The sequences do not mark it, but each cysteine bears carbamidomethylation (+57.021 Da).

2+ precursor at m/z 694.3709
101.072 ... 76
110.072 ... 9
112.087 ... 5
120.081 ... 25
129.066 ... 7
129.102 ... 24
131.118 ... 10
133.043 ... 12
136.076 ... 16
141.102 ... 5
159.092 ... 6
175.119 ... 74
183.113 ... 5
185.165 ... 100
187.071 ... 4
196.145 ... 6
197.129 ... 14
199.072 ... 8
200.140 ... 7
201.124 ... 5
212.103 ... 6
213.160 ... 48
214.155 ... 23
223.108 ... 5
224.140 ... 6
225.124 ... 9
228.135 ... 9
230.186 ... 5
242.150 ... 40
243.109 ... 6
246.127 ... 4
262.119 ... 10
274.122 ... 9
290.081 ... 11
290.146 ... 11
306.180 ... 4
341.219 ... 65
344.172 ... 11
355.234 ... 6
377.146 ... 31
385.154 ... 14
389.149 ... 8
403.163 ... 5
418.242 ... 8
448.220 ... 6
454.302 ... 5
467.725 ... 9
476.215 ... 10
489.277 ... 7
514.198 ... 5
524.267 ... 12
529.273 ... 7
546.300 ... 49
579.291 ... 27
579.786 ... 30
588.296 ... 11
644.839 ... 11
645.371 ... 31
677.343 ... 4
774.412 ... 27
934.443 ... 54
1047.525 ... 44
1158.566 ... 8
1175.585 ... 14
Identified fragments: y(1) +R = 175.119 | y(2) +D = 290.146 | y(3) +K = 418.242 | y(4) +A = 489.277 | y(5) +G = 546.300 | y(6) +V = 645.371 | y(7) +E = 774.412 | y(8) +C = 934.443 | y(8)^2+ = 467.725 | y(9) +L = 1047.525 | y(9)^2+ = 524.267 | y(10) +Q = 1175.585 | y(10)^2+ = 588.296 | y(11)^2+ +L = 644.839 | b(2) +VL = 213.160 | b(3) +Q = 341.219 | b(4) +L = 454.302 | y(5)-NH3 = 529.273 | y(10)-NH3 = 1158.566 | y(10)-H2O^2+ = 579.291 | y(10)-NH3^2+ = 579.786 | a(2) = 185.165 | internal-GA = 129.066 | internal-AK = 200.140 | internal-LQ-CO = 214.155 | internal-VGA = 228.135 | internal-LQ = 242.150 | internal-LC-CO = 246.127 | internal-LC = 274.122 | internal-CE = 290.081 | internal-LQL = 355.234 | internal-LCE-H2O = 385.154 | internal-CEV = 389.149 | internal-LCE = 403.163 | immonium Q = 101.072 | immonium R-NH3 = 112.087 | immonium C(cam) = 133.043
Suggested sequence: VLQLCEVGAKDR (0.99)
Modified residues: only the fixed ones
Calculated mass: 1386.7289 Da
Error: -1.2 ppm
Intensity explained: 78%
Bond coverage: 11 of 11
Precursor neutral mass: 1386.727 Da
Residues whose order the peaks leave open: none

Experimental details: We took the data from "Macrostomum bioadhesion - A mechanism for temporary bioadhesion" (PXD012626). Biological source: Macrostomum lignano. Sample conditions: strain: DV1. The proteins were cleaved with trypsin. Fragmentation: HCD; instrument: Q Exactive.